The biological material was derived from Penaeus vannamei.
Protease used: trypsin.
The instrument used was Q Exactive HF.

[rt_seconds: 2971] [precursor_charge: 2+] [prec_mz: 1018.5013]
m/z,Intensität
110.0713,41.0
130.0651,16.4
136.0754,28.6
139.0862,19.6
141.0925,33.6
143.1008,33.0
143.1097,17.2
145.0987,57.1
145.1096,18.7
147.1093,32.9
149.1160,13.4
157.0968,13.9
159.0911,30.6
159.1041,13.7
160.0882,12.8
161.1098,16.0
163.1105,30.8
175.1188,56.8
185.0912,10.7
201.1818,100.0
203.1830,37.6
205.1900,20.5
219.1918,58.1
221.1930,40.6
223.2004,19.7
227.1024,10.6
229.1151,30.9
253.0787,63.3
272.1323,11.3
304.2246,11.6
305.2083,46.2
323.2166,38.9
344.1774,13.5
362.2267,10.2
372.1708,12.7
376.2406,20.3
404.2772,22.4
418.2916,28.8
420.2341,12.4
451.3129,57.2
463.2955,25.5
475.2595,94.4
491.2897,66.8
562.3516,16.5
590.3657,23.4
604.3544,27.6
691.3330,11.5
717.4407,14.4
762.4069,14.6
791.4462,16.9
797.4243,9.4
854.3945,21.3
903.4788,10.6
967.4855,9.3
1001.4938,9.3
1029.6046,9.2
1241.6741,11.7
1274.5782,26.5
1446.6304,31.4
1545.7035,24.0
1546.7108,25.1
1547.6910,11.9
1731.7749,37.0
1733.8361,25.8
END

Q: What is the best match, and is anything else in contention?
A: (+304.21)-WVGDC(+57.02)FIYTN(+0.98)SVNR
Confidence in the match: firm

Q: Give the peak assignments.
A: 136.0754 Y immonium, 159.0911 W immonium, 175.1188 y1, 272.1323 y2-NH3, 463.2955 a1, 475.2595 y4, 491.2897 b1, 590.3657 b2, 691.3330 y6, 762.4069 b4, 854.3945 y7, 967.4855 y8, 1274.5782 y10, 1446.6304 y12, 1545.7035 y13, 1546.7108 y13 isotope

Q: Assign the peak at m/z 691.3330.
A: The peak at m/z 691.3330 is assigned to y6, which represents the last 6 residues (TNSVNR), charge 1+.

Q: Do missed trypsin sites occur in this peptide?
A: Zero.

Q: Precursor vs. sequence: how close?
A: The m/z should be 1018.4961 in theory, so the error is +5.1 ppm.

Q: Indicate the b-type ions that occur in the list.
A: b1, b2 and b4.